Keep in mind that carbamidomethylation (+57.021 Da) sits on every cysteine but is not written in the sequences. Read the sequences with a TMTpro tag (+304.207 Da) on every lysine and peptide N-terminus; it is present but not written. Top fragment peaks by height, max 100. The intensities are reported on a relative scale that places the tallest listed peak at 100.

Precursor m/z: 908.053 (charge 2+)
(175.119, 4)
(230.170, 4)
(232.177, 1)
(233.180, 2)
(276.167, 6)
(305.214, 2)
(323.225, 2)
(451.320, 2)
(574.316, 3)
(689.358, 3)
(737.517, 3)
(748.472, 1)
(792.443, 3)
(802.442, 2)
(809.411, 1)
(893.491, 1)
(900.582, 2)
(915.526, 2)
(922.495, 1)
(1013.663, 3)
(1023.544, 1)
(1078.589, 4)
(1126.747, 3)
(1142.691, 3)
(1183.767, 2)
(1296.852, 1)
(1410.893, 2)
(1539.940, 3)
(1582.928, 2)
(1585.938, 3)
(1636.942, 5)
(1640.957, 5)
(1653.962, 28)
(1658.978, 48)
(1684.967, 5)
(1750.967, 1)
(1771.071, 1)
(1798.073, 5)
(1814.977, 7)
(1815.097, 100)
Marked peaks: 175.12 (y1) | 276.17 (y2) | 305.21 (intact tag) | 689.36 (y6) | 737.52 (b1) | 802.44 (y7) | 900.58 (b2) | 915.53 (y8) | 1013.66 (b3) | 1078.59 (y9) | 1126.75 (b4) | 1183.77 (b5) | 1296.85 (b6) | 1410.89 (b7) | 1539.94 (b8) | 1815.10 (p)
Proposed sequence: KYIIGLNETR
Estimated probability: 0.99
Elemental formula: C70[13C]14H141N17[15N]4O22 | Theoretical neutral mass: 1814.0911 Da | Backbone bonds with an ion: 9 of 9 | Protein match: Enoyl-CoA delta isomerase 1, mitochondrial (ECI1, A0A9F2R561) | Residues: 86-95 | Protein's organism: Python bivittatus | Precursor neutral mass: 1814.091 Da

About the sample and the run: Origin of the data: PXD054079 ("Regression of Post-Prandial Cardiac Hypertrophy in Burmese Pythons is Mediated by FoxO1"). The biological source of the sample is Python bivittatus. The sample: material: heart ventricle tissue; mixed: pooled feeding timepoints (TMT multiplex). Proteins were subjected to digestion with trypsin. Spectrometer: Q Exactive HF-X. Multiply charged fragments may be listed at their singly charged m/z, since the data were charge-deconvoluted.